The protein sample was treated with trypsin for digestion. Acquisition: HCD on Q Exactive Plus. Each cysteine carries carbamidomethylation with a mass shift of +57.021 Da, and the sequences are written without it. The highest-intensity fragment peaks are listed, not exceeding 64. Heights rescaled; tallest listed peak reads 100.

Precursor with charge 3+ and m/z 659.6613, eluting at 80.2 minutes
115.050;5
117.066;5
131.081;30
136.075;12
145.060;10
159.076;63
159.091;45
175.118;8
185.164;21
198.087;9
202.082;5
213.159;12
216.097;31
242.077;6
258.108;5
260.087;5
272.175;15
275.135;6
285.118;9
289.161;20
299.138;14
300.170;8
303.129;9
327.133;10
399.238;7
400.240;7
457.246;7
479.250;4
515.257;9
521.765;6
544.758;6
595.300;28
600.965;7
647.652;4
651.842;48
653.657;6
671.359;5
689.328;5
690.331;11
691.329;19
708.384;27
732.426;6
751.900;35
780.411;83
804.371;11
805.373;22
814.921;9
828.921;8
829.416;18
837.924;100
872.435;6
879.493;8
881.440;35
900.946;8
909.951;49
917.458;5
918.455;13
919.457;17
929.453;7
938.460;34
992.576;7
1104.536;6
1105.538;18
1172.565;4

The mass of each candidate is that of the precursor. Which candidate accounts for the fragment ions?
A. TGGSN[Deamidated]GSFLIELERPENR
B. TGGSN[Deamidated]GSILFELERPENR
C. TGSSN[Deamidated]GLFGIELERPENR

Which one? B, TGGSN[Deamidated]GSILFELERPENR. Matched ions (b and y): 16 for A, 18 for B and 9 for C.

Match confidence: 99%
Labelled peaks: int(GG) (115.050); int(GS-CO) (117.066); a(2) (131.081); int(GS) (145.060); b(2) (159.076); y(1) (175.118); b(3)-H2O (198.087); int(GGS) (202.082); b(3) (216.097); int(GSN[Deamidated]-H2O) (242.077); int(GSN[Deamidated]) (260.087); a(4) (275.135); b(4)-H2O (285.118); y(2) (289.161); b(4) (303.129); y(7)²⁺ (457.246); y(4) (515.257); y(8)²⁺ (521.765); y(9)²⁺ (595.300); y(10)²⁺ (651.842); precursor-H2O³⁺ (653.657); y(5) (671.359); y(11)²⁺ (708.384); y(12)²⁺ (751.900); y(13)²⁺ (780.411); y(14)-H2O²⁺ (828.921); y(14)-NH3²⁺ (829.416); y(14)²⁺ (837.924); y(15)-H2O²⁺ (872.435); y(15)²⁺ (881.440); y(16)-H2O²⁺ (900.946); y(16)²⁺ (909.951); y(17)-H2O²⁺ (929.453); y(17)²⁺ (938.460); y(9)-NH3 (1172.565)